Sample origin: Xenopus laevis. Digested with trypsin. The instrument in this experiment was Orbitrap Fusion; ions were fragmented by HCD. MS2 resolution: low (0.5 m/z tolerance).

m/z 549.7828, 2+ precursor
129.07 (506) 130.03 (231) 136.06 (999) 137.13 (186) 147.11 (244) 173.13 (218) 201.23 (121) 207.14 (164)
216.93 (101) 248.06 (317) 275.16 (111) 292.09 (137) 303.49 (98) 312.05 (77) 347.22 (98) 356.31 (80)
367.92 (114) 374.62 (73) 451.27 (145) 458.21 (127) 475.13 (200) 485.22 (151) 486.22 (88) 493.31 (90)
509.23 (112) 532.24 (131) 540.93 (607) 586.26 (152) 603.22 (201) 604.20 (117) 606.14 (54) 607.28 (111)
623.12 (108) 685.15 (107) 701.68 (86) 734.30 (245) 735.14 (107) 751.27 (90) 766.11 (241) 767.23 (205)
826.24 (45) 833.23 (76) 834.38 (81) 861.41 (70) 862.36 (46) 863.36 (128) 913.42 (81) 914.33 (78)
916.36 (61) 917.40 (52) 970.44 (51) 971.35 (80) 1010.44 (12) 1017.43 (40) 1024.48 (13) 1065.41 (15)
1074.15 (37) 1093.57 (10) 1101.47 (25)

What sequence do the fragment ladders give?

Since the precursor at m/z 549.7828 has charge 2+, its neutral mass is 1097.551 Da.

y ions read from the C-terminal end; the starting point is water plus a proton (19.018):
y1 147.11: +128.09 = K/Q
y2 248.06: +100.95 = T
y3 347.22: +99.16 = V
y4 475.13: +127.91 = K/Q
y5 603.22: +128.09 = K/Q
y6 766.11: +162.89 = Y
y7 913.42: +147.31 = F
y8 970.44: +57.02 = G
Going from the last y ion to the whole peptide (MH+): 128.12 = K/Q

Match: QGFYQQVTK, calculated mass 1097.551 Da. Caveat: nothing in these steps tells K from Q.

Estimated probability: 0.99
Marked peaks: 129.07 -> y1-H2O, 136.06 -> immonium Y, 147.11 -> y1, 248.06 -> y2, 347.22 -> y3, 374.62 -> y6-H2O++, 458.21 -> y4-NH3, 475.13 -> y4, 540.93 -> precursor-H2O++, 586.26 -> y5-NH3, 603.22 -> y5, 606.14 -> b5-H2O, 607.28 -> b5-NH3, 734.30 -> b6-H2O, 735.14 -> b6-H2O isotope, 766.11 -> y6, 833.23 -> b7-H2O, 834.38 -> b7-NH3, 913.42 -> y7, 970.44 -> y8